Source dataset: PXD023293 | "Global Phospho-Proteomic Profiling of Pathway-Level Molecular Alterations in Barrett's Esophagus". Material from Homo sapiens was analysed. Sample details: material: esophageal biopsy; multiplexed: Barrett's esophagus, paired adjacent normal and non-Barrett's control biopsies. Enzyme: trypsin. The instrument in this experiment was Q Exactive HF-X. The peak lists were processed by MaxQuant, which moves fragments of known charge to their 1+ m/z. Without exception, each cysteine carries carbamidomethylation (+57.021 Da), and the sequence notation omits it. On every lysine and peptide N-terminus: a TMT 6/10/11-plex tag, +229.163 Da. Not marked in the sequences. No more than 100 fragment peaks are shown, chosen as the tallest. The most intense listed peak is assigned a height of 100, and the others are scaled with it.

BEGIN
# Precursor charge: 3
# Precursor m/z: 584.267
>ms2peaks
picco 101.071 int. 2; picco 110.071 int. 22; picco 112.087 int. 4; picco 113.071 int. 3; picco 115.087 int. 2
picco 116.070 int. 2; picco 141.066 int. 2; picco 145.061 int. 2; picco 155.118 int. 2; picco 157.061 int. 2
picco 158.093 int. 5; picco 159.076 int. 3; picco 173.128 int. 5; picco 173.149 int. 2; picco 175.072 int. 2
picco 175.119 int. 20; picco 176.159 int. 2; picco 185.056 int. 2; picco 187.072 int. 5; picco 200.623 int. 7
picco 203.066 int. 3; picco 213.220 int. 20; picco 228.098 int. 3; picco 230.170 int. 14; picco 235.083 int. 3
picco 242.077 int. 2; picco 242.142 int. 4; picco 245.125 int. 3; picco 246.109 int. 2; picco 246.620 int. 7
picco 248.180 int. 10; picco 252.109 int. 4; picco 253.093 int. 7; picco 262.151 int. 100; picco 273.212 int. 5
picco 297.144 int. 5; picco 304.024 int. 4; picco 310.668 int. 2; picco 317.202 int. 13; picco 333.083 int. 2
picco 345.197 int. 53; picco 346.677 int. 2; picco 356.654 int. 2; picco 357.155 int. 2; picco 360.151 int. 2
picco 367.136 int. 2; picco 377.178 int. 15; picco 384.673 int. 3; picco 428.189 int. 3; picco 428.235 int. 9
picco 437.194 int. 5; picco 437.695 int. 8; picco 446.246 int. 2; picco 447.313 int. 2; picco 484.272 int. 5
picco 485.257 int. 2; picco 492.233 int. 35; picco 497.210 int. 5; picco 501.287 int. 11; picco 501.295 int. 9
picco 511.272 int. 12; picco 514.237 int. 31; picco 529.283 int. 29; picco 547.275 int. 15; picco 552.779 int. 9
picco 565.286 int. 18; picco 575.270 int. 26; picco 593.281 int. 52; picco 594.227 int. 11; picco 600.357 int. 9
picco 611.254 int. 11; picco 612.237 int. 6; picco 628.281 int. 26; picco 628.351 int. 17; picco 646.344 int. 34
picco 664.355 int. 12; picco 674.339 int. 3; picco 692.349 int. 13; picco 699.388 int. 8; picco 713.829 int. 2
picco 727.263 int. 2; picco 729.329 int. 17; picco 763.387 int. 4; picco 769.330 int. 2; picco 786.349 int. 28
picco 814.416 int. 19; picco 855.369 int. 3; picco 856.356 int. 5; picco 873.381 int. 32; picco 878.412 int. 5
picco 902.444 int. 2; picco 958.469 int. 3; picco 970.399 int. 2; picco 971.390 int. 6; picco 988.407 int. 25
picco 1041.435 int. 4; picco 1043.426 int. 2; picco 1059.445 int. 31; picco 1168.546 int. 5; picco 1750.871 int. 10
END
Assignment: N[Deamidated]M[Oxidation]TVADSGTNHDSR, probability 99%
Chemical formula: C65[13C]4H112N21[15N]O29S; Theoretical neutral mass: 1749.7791 Da; Backbone bonds with an ion: 13 of 13; Organism: Homo sapiens; Precursor neutral mass: 1749.779 Da
Peaks accounted for: y1 at 175.119; y2 at 262.151; y3 at 377.178; y4 at 514.237; y5 at 628.281; y6 at 729.329; y7 at 786.349; y8 at 873.381; y8++ at 437.194; y9 at 988.407; y10 at 1059.445; b1 at 345.197; b2 at 492.233; b3 at 593.281; b4 at 692.349; b5 at 763.387; b6 at 878.412; y1-NH3 at 158.093; y2-NH3 at 245.125; y3-NH3 at 360.151; y4-NH3 at 497.210; y5-NH3 at 611.254; y6-NH3++ at 356.654; y7-NH3 at 769.330; y7-H2O++ at 384.673; y8-H2O at 855.369; y8-NH3 at 856.356; y8-H2O++ at 428.189; y9-H2O at 970.399; y9-NH3 at 971.390; y10-H2O at 1041.435; b2-CH4SO at 428.235; b3-CH4SO at 529.283; b3-H2O at 575.270; b4-CH4SO at 628.351; b4-H2O at 674.339; b5-CH4SO at 699.388; b6-CH4SO at 814.416; b8-CH4SO at 958.469; a1 at 317.202; a3 at 565.286; a4 at 664.355; internal GT-H2O at 141.066; internal SG at 145.061; internal GT at 159.076; internal DS-CO at 175.072; internal DS-H2O at 185.056; internal AD at 187.072; internal DS at 203.066; internal SGT-H2O at 228.098; internal SGT at 246.109; internal NH at 252.109; internal HD at 253.093; internal NHD at 367.136; imm. H at 110.071; imm. R-NH3 at 112.087; cleaved tag at 230.170